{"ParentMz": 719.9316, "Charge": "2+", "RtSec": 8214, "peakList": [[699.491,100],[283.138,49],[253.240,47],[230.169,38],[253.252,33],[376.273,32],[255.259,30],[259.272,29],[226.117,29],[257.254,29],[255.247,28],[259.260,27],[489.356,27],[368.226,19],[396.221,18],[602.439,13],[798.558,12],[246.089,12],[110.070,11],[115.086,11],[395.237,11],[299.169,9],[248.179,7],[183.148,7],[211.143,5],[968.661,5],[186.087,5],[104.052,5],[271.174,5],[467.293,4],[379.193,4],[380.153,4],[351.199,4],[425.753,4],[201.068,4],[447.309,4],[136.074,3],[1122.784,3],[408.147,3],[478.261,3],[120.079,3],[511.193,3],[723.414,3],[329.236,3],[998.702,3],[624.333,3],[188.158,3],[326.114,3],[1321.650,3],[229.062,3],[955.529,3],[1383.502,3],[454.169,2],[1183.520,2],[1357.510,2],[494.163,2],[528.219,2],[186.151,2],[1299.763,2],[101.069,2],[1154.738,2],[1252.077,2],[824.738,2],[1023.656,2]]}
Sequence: MNPQGLVPLLK(+229.16)
Posterior probability: 99%
Intensity explained: 45% | Backbone bonds with an ion: 8 of 10 | Neutral mass: 1437.849 Da
Annotation: 101.069 immonium Q | 104.052 immonium M | 229.062 b2-NH3 | 230.169 cleaved tag | 246.089 b2 | 283.138 internal PQG | 299.169 internal QGL | 326.114 b3-NH3 | 376.273 y1 | 396.221 internal PQGL | 454.169 b4-NH3 | 489.356 y2 | 511.193 b5-NH3 | 528.219 b5 | 602.439 y3 | 699.491 y4 | 798.558 y5 | 968.661 y7

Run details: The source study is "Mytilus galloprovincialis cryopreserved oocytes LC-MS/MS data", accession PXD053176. Material from Mytilus galloprovincialis was analysed. Experimental condition: material: oocytes; multiplexed conditions: seawater control, DMSO 1.5 M, ethylene glycol 1.5 M, each cryoprotectant with flash freezing or monitored slow freezing; fraction: 7. Enzyme: trypsin. Measured on LTQ Orbitrap Elite.